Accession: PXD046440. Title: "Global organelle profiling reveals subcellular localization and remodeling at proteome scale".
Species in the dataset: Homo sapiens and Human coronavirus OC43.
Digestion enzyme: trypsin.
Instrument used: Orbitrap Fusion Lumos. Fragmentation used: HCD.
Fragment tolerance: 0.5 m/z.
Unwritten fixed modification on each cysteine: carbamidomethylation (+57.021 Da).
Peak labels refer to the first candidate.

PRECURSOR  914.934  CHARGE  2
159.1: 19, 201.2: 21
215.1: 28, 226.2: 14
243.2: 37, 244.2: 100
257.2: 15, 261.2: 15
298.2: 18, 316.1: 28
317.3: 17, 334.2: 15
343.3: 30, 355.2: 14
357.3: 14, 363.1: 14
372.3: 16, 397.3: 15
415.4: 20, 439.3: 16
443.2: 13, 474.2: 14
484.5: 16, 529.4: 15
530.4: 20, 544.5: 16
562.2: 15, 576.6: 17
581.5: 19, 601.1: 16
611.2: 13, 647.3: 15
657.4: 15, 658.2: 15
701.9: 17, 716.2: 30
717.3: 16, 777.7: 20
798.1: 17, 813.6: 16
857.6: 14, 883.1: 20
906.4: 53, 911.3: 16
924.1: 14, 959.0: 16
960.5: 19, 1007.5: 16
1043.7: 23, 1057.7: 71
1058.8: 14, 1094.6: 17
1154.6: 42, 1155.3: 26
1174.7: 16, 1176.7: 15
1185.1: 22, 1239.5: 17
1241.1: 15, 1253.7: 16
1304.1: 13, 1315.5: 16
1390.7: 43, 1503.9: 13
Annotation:
244.2	y2 +PK
357.3	y3 +I
1007.5	y8
1154.6	y9 +F
1253.7	y10 +V
243.2	b2 +LE
372.3	b3 +E
226.2	y2-H2O
657.4	b6-H2O
215.1	a2
647.3	a6
Ranking:
- LEEGM[Oxidation]VFTEYEQIPK, 99%
Mods: oxidation on M5; Formula: C82H125N17O28S; Explained intensity: 23%; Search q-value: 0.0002; Source protein: Tyrosine-protein phosphatase non-receptor type 14 (PTPN14, Q15678); Protein positions: 904-918; Observed mass: 1827.853 Da; Order not shown by the fragments: L1-E2, G4-M5, T8-Q12, P14-K15